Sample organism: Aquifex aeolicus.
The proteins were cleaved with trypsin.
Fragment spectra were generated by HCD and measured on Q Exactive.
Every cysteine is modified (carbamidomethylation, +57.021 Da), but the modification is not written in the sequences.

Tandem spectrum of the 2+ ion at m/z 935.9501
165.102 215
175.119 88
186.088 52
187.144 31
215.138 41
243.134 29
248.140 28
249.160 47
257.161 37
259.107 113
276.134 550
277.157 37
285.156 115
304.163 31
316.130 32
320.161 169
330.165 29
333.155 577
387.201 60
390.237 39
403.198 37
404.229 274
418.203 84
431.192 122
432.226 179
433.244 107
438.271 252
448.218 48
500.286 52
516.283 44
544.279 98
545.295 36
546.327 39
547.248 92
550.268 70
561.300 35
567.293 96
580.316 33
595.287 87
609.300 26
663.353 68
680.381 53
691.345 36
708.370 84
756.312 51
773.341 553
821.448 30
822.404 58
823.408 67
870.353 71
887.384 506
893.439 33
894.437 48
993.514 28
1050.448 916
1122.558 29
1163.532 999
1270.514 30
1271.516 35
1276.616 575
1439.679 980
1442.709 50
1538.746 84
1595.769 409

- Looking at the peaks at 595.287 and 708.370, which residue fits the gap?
  The residue matching the gap of 113.083 is leucine or isoleucine (L/I), residue mass 113.084.

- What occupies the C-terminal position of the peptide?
  Residue: arginine (R).

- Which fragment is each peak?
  {"y1": 175.12, "y2": 304.16, "y3": 418.20, "y4": 547.25, "y6": 773.34, "y7": 887.38, "y8": 1050.45, "y9": 1163.53, "y10": 1276.62, "y11": 1439.68, "y12": 1538.75, "y13": 1595.77, "b2": 276.13, "b3": 333.16, "b4": 432.23, "b5": 595.29, "b6": 708.37, "b7": 821.45, "y6-NH3": 756.31, "y7-NH3": 870.35, "b2-NH3": 259.11, "b3-NH3": 316.13, "b6-NH3": 691.35, "a2": 248.14, "a4": 404.23, "a5": 567.29, "internal-QG": 186.09, "internal-YI-CO": 249.16, "internal-YI": 277.16, "internal-QGV": 285.16, "internal-GVY": 320.16, "internal-YIL": 390.24, "internal-GVYI": 433.24, "internal-QGVY": 448.22}

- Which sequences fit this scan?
  FQGVYILYNPEENER - 0.99

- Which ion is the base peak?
  That's y9 at m/z 1163.532, in other words the last 9 residues (LYNPEENER), charge 1+.

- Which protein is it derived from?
  NADH-quinone oxidoreductase subunit C/D 2 (nuoC2, O67335), residues 69 to 83.

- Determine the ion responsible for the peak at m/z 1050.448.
  Peak m/z 1050.448 -> y8: the last 8 residues (YNPEENER), charge 1+.

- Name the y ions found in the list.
  y1, y2, y3, y4, y6, y7, y8, y9, y10, y11, y12 and y13.